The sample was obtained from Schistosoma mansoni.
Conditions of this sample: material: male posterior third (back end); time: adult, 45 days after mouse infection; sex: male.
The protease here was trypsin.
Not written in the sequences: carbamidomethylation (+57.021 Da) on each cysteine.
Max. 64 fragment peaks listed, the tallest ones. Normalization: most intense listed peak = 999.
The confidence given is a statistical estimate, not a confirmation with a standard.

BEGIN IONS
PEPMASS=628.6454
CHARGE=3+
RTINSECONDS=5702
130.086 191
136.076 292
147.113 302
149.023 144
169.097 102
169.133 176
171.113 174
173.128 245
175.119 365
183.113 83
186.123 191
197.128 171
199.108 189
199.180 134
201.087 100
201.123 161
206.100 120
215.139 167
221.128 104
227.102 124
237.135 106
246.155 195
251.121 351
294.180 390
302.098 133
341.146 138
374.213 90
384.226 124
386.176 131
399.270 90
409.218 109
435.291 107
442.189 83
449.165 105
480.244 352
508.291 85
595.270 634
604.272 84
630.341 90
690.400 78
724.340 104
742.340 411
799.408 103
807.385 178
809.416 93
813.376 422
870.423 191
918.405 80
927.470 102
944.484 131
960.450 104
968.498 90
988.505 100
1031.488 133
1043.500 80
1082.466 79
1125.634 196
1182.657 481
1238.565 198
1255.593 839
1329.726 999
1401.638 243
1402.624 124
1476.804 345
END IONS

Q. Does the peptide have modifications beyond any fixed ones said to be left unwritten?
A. Yes: deamidation on N13.

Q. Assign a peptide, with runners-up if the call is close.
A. VPTGKPENTFAFN(+0.98)GEFK, near certain

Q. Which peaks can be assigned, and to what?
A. 595.27 is y5; 813.38 is y7; 742.34 is y6; 294.18 is y2; 480.24 is y4; 147.11 is y1; 1401.64 is y12; 130.09 is y1-NH3; 169.13 is a2; 197.13 is b2; 341.15 is int. PEN; 302.10 is int. N(+0.98)GE; 384.23 is int. PTGK; 449.17 is int. FN(+0.98)GE; 960.45 is y8

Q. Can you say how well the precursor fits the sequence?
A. Against the calculated m/z of 628.6440, the error is +2.2 ppm.

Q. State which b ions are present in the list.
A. b2.